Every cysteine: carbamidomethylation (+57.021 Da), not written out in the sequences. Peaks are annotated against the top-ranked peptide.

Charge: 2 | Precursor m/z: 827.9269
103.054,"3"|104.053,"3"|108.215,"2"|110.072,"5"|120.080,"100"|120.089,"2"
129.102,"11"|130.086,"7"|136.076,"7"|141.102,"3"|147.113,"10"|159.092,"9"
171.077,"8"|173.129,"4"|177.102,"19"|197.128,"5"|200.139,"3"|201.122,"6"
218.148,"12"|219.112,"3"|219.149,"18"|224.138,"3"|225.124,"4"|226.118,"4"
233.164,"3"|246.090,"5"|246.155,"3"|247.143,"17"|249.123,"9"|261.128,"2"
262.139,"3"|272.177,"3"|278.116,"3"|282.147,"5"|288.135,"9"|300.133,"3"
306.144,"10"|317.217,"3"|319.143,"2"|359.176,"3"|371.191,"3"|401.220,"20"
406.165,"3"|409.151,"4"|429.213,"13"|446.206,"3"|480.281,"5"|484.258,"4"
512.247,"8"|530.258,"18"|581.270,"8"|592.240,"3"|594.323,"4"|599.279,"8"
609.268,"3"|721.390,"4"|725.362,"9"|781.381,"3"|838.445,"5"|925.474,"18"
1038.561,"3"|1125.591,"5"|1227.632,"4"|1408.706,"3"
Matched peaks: 104.05 -> Imm-M, 120.08 -> Imm-F, 129.10 -> y1-18, 130.09 -> y1-17, 136.08 -> Imm-Y, 147.11 -> y1, 197.13 -> a2, 200.14 -> y2-18, 201.12 -> y2-17, 218.15 -> y2, 225.12 -> b2, 246.09 -> MN internal, 249.12 -> FT internal, 282.15 -> b3, 288.14 -> GFT-18 internal, 306.14 -> GFT internal, 317.22 -> y3, 359.18 -> LMN internal, 401.22 -> a4, 409.15 -> MNY internal, 429.21 -> b4, 446.21 -> SLMN internal, 480.28 -> y4, 512.25 -> b5-18, 530.26 -> b5, 594.32 -> y5, 599.28 -> b6-18, 725.36 -> y6, 838.45 -> y7, 925.47 -> y8, 1038.56 -> y9, 1125.59 -> y10
Peptide call: [Gln->pyro-Glu]-QLGFTSISLMNYVAK
ID confidence: confident
Intensity explained: 68% | Backbone bonds with an ion: 13 of 14 | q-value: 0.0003 | From protein: Uncharacterized protein (DASC09_042660, A0AAV5QQE0) | Protein positions: 95-109

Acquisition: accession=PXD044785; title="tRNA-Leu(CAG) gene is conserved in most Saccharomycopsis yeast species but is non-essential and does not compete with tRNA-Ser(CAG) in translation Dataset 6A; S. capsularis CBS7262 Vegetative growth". Organism of origin: Saccharomycopsis capsularis. The study asks whether the conserved tRNA-Leu(CAG) gene in Saccharomycopsis yeasts causes CUG codons to be translated as leucine, particularly during sporulation. This dataset profiles the proteome of vegetatively grown S. capsularis CBS7262. One sample was analysed as a fractionated digest and as a whole cell lysate, to check CUG codon translation by mass spectrometry. Sample details: strain: CBS7262; material: cells; time: vegetative growth, 3 days; medium: YPD agar. Protein digestion was performed with trypsin. Fragment spectra were generated by HCD and measured on Q Exactive.